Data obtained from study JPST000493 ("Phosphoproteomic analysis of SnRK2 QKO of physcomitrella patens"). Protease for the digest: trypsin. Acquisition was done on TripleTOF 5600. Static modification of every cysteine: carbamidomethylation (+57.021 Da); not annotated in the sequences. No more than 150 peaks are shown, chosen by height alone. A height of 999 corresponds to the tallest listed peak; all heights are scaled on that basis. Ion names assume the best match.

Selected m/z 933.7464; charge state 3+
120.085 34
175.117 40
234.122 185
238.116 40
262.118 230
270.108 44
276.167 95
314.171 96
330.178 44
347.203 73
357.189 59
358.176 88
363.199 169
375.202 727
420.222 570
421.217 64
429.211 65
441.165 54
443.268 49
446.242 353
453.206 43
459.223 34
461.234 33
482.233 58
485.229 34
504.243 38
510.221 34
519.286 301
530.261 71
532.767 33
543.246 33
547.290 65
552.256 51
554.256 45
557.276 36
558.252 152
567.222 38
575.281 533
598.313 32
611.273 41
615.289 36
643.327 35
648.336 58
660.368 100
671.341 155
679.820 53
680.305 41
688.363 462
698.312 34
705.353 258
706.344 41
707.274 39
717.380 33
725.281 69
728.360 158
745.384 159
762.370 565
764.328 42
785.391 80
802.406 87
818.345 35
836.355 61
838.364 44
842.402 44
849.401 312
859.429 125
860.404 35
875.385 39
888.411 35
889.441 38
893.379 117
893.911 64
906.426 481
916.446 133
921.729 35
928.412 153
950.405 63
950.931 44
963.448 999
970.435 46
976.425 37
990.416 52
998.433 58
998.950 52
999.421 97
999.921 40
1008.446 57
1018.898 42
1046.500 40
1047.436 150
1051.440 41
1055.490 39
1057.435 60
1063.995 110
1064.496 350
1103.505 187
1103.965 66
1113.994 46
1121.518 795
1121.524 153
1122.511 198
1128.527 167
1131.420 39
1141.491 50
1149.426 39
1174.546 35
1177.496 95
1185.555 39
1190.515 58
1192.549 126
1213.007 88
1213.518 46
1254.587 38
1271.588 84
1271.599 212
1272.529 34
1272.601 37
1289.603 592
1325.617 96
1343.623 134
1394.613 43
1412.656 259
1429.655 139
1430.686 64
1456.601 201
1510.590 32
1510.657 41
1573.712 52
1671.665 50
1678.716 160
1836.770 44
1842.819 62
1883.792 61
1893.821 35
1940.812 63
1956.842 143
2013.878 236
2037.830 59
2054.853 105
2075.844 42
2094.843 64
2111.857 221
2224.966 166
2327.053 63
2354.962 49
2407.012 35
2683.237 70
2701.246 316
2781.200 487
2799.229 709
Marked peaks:
* 175.12 = y1 +R
* 276.17 = y2 +T
* 363.20 = y3 +S
* 420.22 = y4 +G
* 519.29 = y5 +V
* 648.34 = y6 +E
* 705.35 = y7 +G
* 762.37 = y8 +G
* 849.40 = y9 +S
* 906.43 = y10 +G
* 963.45 = y11 +G
* 482.23 = y11^2
* 1064.50 = y12 +T
* 1121.52 = y13 +G
* 1192.55 = y14 +A
* 1289.60 = y15 +P
* 1456.60 = y16 +S[+79.9663]
* 764.33 = y17^2 +A
* 1671.67 = y19 +GS
* 836.36 = y19^2
* 1883.79 = y21 +PD
* 1940.81 = y22 +G
* 999.42 = y23^2 +G
* 2054.85 = y24 +G
* 2111.86 = y25 +G
* 2224.97 = y26 +L
* 1177.50 = y27^2 +E
* 1213.01 = y28^2 +A
* 262.12 = b2 +NF
* 375.20 = b3 +L
* 446.24 = b4 +A
* 575.28 = b5 +E
* 688.36 = b6 +L
* 745.38 = b7 +G
* 802.41 = b8 +G
* 859.43 = b9 +G
* 916.45 = b10 +G
* 1128.53 = b12 +PD
* 1185.56 = b13 +G
* 1343.62 = b15 +SA
* 1510.59 = b16 +S[+79.9663]
* 1678.72 = b18 +PA
* 1836.77 = b20 +GT
* 1893.82 = b21 +G
* 2037.83 = b23 +GS
* 2094.84 = b24 +G
* 888.41 = y10-18
* 1046.50 = y12-18
* 1103.51 = y13-18
* 552.26 = y13-18^2
* 1174.55 = y14-18
* 1271.60 = y15-18
* 679.82 = y16-98^2
* 1429.66 = y17-98
* 1573.71 = y19-98
* 1842.82 = y22-98
* 950.41 = y23-98^2
* 990.42 = y23-18^2
* 1956.84 = y24-98
* 1018.90 = y24-18^2
* 2013.88 = y25-98
* 1047.44 = y25-18^2
* 1064.00 = y26-98^2
* 1103.97 = y26-18^2
* 2327.05 = y28-98
* 2407.01 = y28-18
* 357.19 = b3-18
* 358.18 = b3-17
* 429.21 = b4-17
* 557.28 = b5-18
* 558.25 = b5-17
* 671.34 = b6-17
* 728.36 = b7-17
* 785.39 = b8-17
* 842.40 = b9-17
* 1254.59 = b14-18
* 1325.62 = b15-18
* 1412.66 = b16-98
* 234.12 = a2
* 347.20 = a3
* 547.29 = a5
* 660.37 = a6
* 2799.23 = prec
* 270.11 = int GPD
* 314.17 = int LAE
* 999.92 = y23^2+i
* 1122.51 = y13+i
* 1213.52 = y28^2+i
* 1272.60 = y15-18+i
What it could be:
1. NFLAELGGGGPDGSAS[+79.9663]PAGTGGSGGEVGSTR [99%]
PTMs: phosphorylation on S16; Elemental formula: C111H176N35O48P; Error: +1.0 ppm; Explained intensity: 80%; Backbone bonds with an ion: 28 of 30; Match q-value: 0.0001